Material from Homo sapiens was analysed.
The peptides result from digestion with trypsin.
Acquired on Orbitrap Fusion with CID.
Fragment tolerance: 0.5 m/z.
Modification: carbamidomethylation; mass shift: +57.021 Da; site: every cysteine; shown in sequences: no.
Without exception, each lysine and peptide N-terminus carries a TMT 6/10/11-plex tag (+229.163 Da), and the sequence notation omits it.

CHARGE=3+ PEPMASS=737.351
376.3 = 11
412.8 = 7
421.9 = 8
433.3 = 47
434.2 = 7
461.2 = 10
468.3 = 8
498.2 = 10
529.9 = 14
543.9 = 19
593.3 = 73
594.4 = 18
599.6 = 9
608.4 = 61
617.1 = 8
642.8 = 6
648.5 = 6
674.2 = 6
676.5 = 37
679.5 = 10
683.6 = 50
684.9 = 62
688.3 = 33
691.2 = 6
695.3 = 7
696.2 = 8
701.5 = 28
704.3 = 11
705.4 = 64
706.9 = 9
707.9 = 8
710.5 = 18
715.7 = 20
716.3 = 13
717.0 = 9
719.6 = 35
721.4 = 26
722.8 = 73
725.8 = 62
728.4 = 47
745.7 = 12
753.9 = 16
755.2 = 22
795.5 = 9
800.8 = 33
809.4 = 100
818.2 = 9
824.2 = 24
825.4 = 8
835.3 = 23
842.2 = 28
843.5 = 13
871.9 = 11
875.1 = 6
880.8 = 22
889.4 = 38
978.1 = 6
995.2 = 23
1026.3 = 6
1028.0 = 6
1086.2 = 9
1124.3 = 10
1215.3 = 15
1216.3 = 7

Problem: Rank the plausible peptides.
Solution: THTGESPFECNQCGK (99%)

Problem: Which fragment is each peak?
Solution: {"b12++": 809.4, "y3": 593.3, "y9++": 684.9, "b9++": 608.4, "y2": 433.3, "y10++": 728.4, "b13++": 889.4, "b10++": 688.3, "b6": 842.2, "y4": 721.4, "b6-H2O": 824.2, "y6": 995.2, "y5": 835.3, "b5": 755.2, "b8++": 543.9, "y3 isotope": 594.4, "b9": 1215.3, "b11++": 745.7, "y1": 376.3, "y13++": 871.9, "y4-NH3": 704.3, "b7-H2O++": 461.2, "y7": 1124.3, "y6++": 498.2, "y5-NH3": 818.2, "b8": 1086.2, "b6++": 421.9, "b6-H2O isotope": 825.4, "y2 isotope": 434.2, "b9 isotope": 1216.3}

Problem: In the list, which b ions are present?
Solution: b5, b6, b8, b9, b10, b11, b12 and b13.

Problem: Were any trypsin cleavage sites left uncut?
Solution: Missed cleavages: none.

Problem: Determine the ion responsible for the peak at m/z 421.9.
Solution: m/z 421.9 is b6++: the first 6 residues (THTGES), charge 2+.